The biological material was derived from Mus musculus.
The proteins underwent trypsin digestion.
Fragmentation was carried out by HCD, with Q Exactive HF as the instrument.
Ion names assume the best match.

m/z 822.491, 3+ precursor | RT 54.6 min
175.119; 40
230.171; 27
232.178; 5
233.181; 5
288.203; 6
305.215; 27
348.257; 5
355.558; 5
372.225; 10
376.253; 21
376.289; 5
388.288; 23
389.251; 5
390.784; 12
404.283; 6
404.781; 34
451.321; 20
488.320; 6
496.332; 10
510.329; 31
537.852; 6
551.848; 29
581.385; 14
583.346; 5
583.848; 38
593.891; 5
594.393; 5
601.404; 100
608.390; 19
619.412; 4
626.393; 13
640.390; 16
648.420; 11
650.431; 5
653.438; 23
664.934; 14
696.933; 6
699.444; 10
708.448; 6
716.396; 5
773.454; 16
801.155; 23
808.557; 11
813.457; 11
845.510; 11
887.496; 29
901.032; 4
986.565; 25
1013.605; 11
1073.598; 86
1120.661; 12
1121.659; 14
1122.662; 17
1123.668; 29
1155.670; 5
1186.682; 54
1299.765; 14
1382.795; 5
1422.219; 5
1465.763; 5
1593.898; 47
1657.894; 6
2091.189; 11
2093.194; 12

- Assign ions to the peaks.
  175.119 (y1) | 288.203 (y2) | 389.251 (y3) | 488.320 (y4) | 601.404 (y5) | 773.454 (y7) | 887.496 (y8) | 986.565 (y9) | 1073.598 (y10) | 1186.682 (y11) | 1299.765 (y12) | 1657.894 (y15) | 376.253 (b1) | 808.557 (b2) | 404.781 (b2²⁺) | 510.329 (b4²⁺) | 583.848 (b5²⁺) | 640.390 (b6²⁺) | 696.933 (b7²⁺) | 372.225 (y3-NH3) | 1382.795 (y13-CH4SO) | 1593.898 (y15-CH4SO) | 348.257 (a1) | 801.155 (prec-CH4SO³⁺) | 305.215 (whole tag)

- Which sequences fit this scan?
  [TMTpro]-AK[TMTpro]PNM[Oxidation]IISVNGDLVTIR
Confidence: very high, 99%

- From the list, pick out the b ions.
  b1, b2, b4, b5, b6 and b7.

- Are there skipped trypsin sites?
  No.